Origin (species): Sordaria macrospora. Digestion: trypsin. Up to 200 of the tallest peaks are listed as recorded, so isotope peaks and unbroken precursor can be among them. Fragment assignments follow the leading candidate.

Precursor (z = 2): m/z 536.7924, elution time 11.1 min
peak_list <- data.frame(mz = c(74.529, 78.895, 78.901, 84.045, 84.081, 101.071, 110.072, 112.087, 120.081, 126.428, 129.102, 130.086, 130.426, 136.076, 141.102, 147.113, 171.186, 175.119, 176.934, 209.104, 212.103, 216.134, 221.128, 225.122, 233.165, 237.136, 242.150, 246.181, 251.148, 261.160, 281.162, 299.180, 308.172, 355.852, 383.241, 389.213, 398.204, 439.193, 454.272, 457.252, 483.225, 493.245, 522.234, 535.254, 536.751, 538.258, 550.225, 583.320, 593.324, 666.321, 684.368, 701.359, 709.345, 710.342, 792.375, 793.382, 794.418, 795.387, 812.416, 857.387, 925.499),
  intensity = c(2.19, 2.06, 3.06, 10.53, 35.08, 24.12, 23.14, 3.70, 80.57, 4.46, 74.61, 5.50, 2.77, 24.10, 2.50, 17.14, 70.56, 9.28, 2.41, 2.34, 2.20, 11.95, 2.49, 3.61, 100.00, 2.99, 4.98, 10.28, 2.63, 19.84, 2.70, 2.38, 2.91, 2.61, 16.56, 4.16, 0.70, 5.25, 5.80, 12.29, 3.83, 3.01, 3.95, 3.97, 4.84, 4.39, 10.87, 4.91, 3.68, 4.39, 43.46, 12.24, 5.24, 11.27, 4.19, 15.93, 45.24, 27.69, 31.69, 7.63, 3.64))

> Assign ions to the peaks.
y1 at 147.113, y2 at 246.181, y3 at 383.241, y4 at 454.272, y5 at 583.320, y6 at 684.368, y7 at 812.416, y8 at 925.499, b2 at 261.160, b3 at 389.213, y1-H2O at 129.102, y1-NH3 at 130.086, y7-H2O at 794.418, y7-NH3 at 795.387, y7-NH3²⁺ at 398.204, a2 at 233.165, AH internal at 209.104, HV internal at 237.136, LQ internal at 242.150, AHV internal at 308.172, TEAH internal at 439.193, imm E-H2O at 84.045, imm K-NH3 at 84.081, imm Q at 101.071, imm H at 110.072, imm F at 120.081

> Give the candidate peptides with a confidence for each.
FLQTEAHVK [99%]